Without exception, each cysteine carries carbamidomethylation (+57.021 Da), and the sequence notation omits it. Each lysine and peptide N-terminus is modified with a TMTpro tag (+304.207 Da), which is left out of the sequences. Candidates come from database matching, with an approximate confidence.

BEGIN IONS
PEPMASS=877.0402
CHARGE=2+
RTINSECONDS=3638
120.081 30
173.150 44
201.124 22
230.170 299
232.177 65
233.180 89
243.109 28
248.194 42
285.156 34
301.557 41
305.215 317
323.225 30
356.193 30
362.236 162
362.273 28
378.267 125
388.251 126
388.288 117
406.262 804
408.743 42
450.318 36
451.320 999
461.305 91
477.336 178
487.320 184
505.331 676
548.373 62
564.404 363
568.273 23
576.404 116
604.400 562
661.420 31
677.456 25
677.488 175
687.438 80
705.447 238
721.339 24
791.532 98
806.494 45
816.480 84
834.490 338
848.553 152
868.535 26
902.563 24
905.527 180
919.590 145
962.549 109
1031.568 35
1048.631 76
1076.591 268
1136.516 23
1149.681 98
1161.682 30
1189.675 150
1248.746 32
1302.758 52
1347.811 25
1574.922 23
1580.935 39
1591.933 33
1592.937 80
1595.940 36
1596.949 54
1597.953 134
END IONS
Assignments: y_1 +K at 451.320, y_2 +L at 564.404, y_3 +L at 677.488, y_4 +N at 791.532, y_5 +G at 848.553, y_6 +A at 919.590, y_7 +E at 1048.631, y_8 +T at 1149.681, y_9 +V at 1248.746, y_10 +V at 1347.811, b_1 +T at 406.262, b_2 +V at 505.331, b_3 +V at 604.400, b_4 +T at 705.447, b_5 +E at 834.490, b_6 +A at 905.527, b_7 +G at 962.549, b_8 +N at 1076.591, b_9 +L at 1189.675, b_10 +L at 1302.758, y_6-NH3 at 902.563, b_2-H2O at 487.320, b_4-H2O at 687.438, b_5-H2O at 816.480, a_1 at 378.267, a_2 at 477.336, a_3 at 576.404, a_4 at 677.456, a_5 at 806.494, a_9 at 1161.682, int(VT) at 201.124, int(AGN) at 243.109, int(GNL) at 285.156, int(AGNL) at 356.193, intact tag at 305.215
Proposed sequence: TVVTEAGNLLK [0.99]
Mods: only the fixed ones
Molecular formula: C66[13C]14H139N15[15N]4O23
Calculated monoisotopic mass: 1752.0642 Da
Backbone bonds with an ion: 10 of 10
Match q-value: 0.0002
Protein match: Prosaposin (Psap, P10960)
Position in protein: 68-78
Species: Rattus norvegicus
Residues whose order the peaks leave open: none

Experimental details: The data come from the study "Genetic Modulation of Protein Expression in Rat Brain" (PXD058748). Sample from Rattus norvegicus. Whole brain lysed in urea, Lys-C and trypsin digestion, 11-plex or 16-plex TMT labelling, offline basic reversed-phase fractionation, acidic LC-MS/MS on Orbitrap Fusion. The sample: material: whole brain. Proteins were subjected to digestion with trypsin. These are HCD spectra acquired on Orbitrap Fusion.